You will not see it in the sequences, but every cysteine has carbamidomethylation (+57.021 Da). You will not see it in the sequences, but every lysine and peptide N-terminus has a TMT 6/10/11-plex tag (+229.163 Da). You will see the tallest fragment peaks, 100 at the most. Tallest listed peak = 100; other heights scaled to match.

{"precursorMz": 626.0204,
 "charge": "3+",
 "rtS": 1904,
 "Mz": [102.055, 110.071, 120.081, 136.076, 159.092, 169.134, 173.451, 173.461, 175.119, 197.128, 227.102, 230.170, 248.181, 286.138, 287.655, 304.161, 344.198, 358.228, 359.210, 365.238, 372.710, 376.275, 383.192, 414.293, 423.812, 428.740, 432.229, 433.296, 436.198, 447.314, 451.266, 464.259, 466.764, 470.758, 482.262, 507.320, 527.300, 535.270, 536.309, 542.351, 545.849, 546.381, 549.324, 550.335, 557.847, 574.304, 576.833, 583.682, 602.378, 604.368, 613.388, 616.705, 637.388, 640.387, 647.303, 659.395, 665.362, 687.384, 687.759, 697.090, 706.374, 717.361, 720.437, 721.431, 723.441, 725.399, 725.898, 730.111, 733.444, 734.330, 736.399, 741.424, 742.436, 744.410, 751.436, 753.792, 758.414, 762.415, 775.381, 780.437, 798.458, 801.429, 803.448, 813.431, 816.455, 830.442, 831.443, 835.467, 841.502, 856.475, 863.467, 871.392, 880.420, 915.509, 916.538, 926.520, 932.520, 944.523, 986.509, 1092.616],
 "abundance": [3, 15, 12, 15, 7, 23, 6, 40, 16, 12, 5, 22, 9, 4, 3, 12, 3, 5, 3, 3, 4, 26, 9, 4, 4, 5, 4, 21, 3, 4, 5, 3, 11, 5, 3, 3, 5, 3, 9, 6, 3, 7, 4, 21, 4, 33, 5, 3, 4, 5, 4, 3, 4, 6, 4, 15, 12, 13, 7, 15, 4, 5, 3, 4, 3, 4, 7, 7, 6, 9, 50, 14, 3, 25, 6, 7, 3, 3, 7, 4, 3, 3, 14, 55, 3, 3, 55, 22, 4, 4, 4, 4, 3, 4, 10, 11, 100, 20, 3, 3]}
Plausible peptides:
1. QTDLGSLPVADVLYR, 0.99
Modifications: only the fixed ones
Formula: C81[13C]4H139N20[15N]O26
Calculated monoisotopic mass: 1875.0305 Da
Mass error: +4.7 ppm
Bond coverage: 12 of 14
From protein: Isoform 5 of Probable E3 ubiquitin-protein ligase HECTD4 (HECTD4, Q9Y4D8-5)
Fragment ions:
immonium Y: 136.076
internal PV-CO: 169.134
y1: 175.119
internal PV: 197.128
tag ion: 230.170
internal DLG: 286.138
b1: 358.228
internal PVAD: 383.192
y3: 451.266
y8²⁺: 466.764
internal PVADV: 482.262
y4: 550.335
b3: 574.304
a4: 659.395
y5: 665.362
b4: 687.384
y6: 736.399
b5: 744.410
a6: 803.448
b6-H2O: 813.431
b6: 831.443
y7: 835.467
b7-H2O: 926.520
y8: 932.520
b7: 944.523

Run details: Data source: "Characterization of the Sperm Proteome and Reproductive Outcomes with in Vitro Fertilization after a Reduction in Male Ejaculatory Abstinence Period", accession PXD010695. Taxonomy: Homo sapiens. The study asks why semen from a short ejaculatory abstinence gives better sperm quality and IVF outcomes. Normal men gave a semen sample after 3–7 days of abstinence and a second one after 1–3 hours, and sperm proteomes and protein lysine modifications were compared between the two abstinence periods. Digested with trypsin. Mass spectrometer: Orbitrap Fusion. Fragmentation method: HCD.